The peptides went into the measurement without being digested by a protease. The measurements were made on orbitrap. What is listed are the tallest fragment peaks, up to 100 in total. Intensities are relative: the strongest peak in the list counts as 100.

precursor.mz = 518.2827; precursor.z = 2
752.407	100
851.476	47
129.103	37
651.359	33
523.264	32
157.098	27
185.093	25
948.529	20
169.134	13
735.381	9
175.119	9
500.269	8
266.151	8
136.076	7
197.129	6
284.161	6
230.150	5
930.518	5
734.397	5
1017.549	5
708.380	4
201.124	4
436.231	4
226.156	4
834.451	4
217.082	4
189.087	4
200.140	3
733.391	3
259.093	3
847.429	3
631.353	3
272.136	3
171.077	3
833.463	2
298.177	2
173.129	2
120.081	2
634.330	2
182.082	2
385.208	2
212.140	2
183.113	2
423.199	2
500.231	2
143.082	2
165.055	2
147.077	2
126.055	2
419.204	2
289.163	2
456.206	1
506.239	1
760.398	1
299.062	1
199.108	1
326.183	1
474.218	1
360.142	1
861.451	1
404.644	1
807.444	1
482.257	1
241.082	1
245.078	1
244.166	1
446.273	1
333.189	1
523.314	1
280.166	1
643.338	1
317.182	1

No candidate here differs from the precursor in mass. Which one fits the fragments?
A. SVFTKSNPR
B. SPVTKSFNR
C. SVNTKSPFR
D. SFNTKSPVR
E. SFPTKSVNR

Candidate B.

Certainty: 99%
Explained peaks:
  752.41 y6
  851.48 y7
  651.36 y5
  523.26 y4
  157.10 a2
  185.09 b2
  948.53 y8
  169.13 internal PV-CO
  735.38 y6-NH3
  175.12 y1
  266.15 b3-H2O
  197.13 internal PV
  284.16 b3
  230.15 internal TK
  930.52 y8-H2O
  734.40 y6-H2O
  201.12 internal VT
  436.23 y3
  834.45 y7-NH3
  272.14 y2-NH3
  833.46 y7-H2O
  298.18 internal PVT
  173.13 internal VT-CO
  120.08 imm. F
  634.33 y5-NH3
  385.21 b4
  212.14 internal TK-H2O
  183.11 internal VT-H2O
  419.20 y3-NH3
  289.16 y2
  506.24 y4-NH3
  326.18 y5^2
  861.45 b8
  280.17 internal PVT-H2O
  317.18 internal TKS